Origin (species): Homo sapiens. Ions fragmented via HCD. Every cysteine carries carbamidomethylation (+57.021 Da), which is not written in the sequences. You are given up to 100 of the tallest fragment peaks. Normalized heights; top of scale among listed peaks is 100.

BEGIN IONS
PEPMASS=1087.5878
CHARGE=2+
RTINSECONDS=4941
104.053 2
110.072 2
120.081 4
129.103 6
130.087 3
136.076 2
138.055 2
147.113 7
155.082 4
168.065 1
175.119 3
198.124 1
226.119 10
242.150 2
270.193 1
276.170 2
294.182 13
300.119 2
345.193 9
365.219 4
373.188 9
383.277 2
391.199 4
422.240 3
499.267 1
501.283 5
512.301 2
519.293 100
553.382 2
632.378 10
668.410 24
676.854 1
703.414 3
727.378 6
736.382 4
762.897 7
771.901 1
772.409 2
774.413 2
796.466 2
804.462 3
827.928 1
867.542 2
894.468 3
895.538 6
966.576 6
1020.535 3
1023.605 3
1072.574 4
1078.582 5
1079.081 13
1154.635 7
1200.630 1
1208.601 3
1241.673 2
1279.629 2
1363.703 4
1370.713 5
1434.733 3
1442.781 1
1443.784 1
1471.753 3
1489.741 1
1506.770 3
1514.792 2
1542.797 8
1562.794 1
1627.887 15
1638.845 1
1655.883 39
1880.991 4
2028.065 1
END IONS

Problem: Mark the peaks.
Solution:
mz,ion
147.113,y1 +K
294.182,y2 +F
365.219,y3 +A
422.240,y4 +G
519.293,y5 +P
632.378,y6 +L
703.414,y7 +A
804.462,y8 +T
1020.535,y10 +SE
1208.601,y12 +GM
1279.629,y13 +A
1506.770,y15 +QV
270.193,b2 +RI
383.277,b3 +I
553.382,b5 +GL
668.410,b6 +D
796.466,b7 +Q
895.538,b8 +V
966.576,b9 +A
1023.605,b10 +G
512.301,b10++
1154.635,b11 +M
1241.673,b12 +S
1370.713,b13 +E
1471.753,b14 +T
736.382,b14++
1542.797,b15 +A
771.901,b15++
1655.883,b16 +L
1880.991,b19 +PGA
2028.065,b20 +F
129.103,y1-H2O
130.087,y1-NH3
276.170,y2-H2O
1489.741,y15-NH3
676.854,b13-H2O++
727.378,b14-H2O++
762.897,b15-H2O++
1638.845,b16-NH3
867.542,a8
1514.792,a15
1627.887,a16
1078.582,parent-H2O++
1079.081,parent-NH3++
155.082,internal-PG
226.119,internal-PGA
373.188,internal-PGAF
104.053,imm M
120.081,imm F
772.409,b15++ iso1

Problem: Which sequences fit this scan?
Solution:
  RIIGLDQVAGMSETALPGAFK | very high

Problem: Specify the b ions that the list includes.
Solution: b2, b3, b5, b6, b7, b8, b9, b10, b11, b12, b13, b14, b15, b16, b19 and b20.